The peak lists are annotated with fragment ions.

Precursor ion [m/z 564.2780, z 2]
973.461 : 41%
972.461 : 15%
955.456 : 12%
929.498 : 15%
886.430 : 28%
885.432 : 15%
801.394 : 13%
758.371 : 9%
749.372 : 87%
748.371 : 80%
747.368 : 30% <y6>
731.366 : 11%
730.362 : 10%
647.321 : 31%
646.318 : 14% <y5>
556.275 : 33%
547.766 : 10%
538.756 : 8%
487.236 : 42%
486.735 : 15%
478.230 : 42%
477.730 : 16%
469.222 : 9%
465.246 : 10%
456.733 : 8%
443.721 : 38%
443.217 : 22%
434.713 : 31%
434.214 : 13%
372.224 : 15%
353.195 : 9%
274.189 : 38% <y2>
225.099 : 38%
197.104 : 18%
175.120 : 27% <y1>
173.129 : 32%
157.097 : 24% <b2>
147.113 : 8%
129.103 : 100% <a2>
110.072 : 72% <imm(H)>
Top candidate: GVSHTNEEVR
Match probability: 0.99
Modified residues: none; Calculated monoisotopic mass: 1126.5367 Da; Mass error: +4.2 ppm; Intensity explained: 28%; Bond coverage: 5 of 9; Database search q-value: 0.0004; Specificity: one end was not made by the enzyme; Residues whose order the peaks leave open: G1-V2, S3-H4, N6-E8

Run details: Origin (species): Saccharomyces cerevisiae. The study screens AMPylated (and phosphorylated) proteins in yeast mitochondria from wild-type cells and cells lacking the SelO-family AMPylase Fmp40. Percoll-purified mitochondria from both strains were analysed label-free, alongside Trx3-myc pull-downs from both backgrounds. A role for Atp16 serine 29 modification in ATP synthase coupling was then tested with point mutants. Percoll-gradient purified mitochondria from YPGlyA-grown cells, guanidine lysis, acetone precipitation, tryptic digestion; Evosep One with Orbitrap Exploris 480, DDA positive mode; searches include phosphoadenosine (HKSTY) and phosphorylation variable modifications. Digestion enzyme: trypsin. Method used for fragmentation: HCD.